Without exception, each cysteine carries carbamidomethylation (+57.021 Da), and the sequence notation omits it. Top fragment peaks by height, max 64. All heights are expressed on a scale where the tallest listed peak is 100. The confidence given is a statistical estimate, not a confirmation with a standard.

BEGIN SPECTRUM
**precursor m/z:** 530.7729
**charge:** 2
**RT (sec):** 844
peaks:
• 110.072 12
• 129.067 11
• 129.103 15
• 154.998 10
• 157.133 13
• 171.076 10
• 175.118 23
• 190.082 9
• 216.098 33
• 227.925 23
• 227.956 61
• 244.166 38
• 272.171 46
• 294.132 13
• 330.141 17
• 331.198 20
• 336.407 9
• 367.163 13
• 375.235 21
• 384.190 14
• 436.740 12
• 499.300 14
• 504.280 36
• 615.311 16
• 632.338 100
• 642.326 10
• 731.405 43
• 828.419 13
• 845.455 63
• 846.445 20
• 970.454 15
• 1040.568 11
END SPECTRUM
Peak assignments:
175.118 y1
216.098 b2
330.141 b3
375.235 y3
504.280 y4
615.311 y5-NH3
632.338 y5
731.405 y6
828.419 y7-NH3
845.455 y7
Matches:
1) TNNVQEVTR	99%
Mods: none
Calculated mass: 1059.5309 Da
Error: +0.3 ppm
Explained intensity: 48%
Bond coverage: 6 of 8
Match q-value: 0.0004
Stretches of unproven order: T1-N2, V7-T8

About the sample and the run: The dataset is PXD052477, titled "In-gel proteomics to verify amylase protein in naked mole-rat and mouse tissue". The study covers Mus musculus and Heterocephalus glaber. Sample details: extract: in-gel tryptic digest. Protein digestion was performed with trypsin. Acquired on Orbitrap Exploris 480 with HCD.